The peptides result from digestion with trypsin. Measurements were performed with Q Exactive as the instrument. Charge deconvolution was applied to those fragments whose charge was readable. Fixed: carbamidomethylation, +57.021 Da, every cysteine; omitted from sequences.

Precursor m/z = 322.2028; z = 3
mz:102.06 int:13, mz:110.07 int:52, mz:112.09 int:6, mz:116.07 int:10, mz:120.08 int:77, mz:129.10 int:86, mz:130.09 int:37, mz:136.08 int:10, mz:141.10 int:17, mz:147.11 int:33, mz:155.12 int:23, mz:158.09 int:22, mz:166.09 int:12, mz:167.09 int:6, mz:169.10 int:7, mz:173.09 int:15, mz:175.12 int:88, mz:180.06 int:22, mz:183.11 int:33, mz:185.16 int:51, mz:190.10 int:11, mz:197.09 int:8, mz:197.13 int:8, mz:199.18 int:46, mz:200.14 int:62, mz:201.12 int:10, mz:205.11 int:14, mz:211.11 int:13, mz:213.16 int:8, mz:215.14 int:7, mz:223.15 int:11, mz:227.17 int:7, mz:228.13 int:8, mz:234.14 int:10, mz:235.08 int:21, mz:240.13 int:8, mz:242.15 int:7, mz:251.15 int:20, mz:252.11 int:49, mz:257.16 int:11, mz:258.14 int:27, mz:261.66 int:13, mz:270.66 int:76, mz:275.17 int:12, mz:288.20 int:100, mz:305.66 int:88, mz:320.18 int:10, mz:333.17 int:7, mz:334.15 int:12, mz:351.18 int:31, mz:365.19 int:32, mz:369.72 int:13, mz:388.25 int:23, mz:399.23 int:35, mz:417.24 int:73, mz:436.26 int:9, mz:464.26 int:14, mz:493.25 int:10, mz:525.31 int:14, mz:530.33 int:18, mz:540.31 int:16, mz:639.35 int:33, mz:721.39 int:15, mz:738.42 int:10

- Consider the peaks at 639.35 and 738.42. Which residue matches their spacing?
  The gap comes to 99.07. The residue that fits is valine (V), residue mass 99.07.

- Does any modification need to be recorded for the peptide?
  None.

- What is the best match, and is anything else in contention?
  IIVNHLQK, 99%

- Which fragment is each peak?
  y(1) at 147.11, y(2) at 275.17, y(3) at 388.25, y(4) at 525.31, y(5) at 639.35, y(5)++ at 320.18, y(6) at 738.42, y(6)++ at 369.72, b(2) at 227.17, y(1)-H2O at 129.10, y(1)-NH3 at 130.09, y(2)-H2O at 257.16, y(2)-NH3 at 258.14, y(6)-NH3 at 721.39, a(2) at 199.18, internal-VNH at 351.18, internal-NHL at 365.19, internal-IVNH at 464.26, internal-NHLQ at 493.25, H immonium at 110.07